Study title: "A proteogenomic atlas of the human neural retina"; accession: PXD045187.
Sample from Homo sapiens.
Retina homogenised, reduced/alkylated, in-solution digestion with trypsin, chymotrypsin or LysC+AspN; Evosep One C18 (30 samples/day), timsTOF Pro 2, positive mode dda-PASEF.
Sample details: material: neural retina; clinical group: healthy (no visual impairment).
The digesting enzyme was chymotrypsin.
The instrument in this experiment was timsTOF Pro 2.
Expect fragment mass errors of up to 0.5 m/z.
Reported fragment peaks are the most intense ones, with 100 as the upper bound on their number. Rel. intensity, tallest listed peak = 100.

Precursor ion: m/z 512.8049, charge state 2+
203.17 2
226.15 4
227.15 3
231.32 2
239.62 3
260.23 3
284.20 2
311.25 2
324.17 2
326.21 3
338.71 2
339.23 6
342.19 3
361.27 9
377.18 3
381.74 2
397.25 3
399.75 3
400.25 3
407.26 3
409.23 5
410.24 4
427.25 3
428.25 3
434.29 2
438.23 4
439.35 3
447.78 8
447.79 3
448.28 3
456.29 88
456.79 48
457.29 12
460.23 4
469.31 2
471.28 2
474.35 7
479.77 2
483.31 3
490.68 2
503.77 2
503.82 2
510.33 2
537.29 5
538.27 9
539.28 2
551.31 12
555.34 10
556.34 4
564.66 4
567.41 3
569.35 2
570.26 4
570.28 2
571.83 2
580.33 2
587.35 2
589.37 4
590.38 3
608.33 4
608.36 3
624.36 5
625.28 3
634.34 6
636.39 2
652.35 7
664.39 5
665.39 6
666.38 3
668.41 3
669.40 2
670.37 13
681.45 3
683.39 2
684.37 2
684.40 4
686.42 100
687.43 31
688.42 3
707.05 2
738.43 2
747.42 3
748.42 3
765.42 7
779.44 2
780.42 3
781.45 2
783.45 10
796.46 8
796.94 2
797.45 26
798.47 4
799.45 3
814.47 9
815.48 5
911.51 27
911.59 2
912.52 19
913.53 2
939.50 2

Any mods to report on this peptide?
Nope.

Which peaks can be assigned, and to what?
y2 +KL 260.23; y3 +T 361.27; y4 +L 474.35; y5 +D 589.37; y6 +P 686.42; y7 +Q 814.47; y8 +P 911.51; y8^2 456.29; b3 +IPQ 339.23; b5 +PD 551.31; b6 +L 664.39; b7 +T 765.42; y6-H2O 668.41; y7-H2O 796.46; y7-NH3 797.45; b7-H2O 747.42; b7-NH3 748.42; a3 311.25; y6 M+1 687.43; y7-NH3 M+1 798.47; y7 M+1 815.48

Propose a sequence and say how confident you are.
- IPQPDLTKL - 99%